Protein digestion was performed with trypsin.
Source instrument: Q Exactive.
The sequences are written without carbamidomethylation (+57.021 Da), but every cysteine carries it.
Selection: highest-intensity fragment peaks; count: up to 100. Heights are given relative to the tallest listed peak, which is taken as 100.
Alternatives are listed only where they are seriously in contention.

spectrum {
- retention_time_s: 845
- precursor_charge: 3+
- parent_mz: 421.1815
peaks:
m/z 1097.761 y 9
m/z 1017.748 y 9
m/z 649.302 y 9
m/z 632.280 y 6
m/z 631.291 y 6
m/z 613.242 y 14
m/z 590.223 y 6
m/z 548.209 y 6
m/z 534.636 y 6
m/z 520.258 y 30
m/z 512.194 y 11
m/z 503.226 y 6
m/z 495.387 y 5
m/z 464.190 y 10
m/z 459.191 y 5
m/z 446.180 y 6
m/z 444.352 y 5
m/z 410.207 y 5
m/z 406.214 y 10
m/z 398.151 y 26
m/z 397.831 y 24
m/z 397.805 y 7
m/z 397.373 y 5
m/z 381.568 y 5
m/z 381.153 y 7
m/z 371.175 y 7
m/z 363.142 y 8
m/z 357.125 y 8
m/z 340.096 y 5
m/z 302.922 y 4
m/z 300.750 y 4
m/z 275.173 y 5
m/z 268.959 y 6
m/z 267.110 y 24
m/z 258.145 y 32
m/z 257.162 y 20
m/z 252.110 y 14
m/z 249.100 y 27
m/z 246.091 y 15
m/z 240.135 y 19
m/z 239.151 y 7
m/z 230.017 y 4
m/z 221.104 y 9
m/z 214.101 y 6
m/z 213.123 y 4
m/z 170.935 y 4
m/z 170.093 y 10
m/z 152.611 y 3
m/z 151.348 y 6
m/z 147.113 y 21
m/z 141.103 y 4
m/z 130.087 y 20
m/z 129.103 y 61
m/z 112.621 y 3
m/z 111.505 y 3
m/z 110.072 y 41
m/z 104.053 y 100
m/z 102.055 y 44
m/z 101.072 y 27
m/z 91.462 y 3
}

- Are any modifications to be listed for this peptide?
  No, none.

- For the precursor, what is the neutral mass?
  It comes to 1260.523 Da, via (m/z − 1.00728) × 3.

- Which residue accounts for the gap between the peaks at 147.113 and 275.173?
  The peaks are 128.060 apart, matching glutamine (Q) with residue mass 128.059.

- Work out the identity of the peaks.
  101.072 -> imm Q | 102.055 -> imm E | 104.053 -> imm M | 110.072 -> imm H | 129.103 -> y1-H2O | 130.087 -> y1-NH3 | 147.113 -> y1 | 246.091 -> internal-NM | 249.100 -> internal-EH-H2O | 252.110 -> internal-HN | 257.162 -> y2-H2O | 258.145 -> y2-NH3 | 267.110 -> internal-EH | 275.173 -> y2 | 363.142 -> internal-EHN-H2O | 381.153 -> internal-EHN | 398.151 -> b3 | 406.214 -> y3 | 503.226 -> y4-NH3 | 512.194 -> b4 | 520.258 -> y4 | 613.242 -> b5 | 631.291 -> y5-H2O | 649.302 -> y5

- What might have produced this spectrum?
  MEHNTENMQK 99%

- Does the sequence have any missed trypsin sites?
  Missed sites: 0.

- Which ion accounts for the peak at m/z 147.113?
  The annotation at m/z 147.113 is y1, which stands for the last residue (K), charge 1+.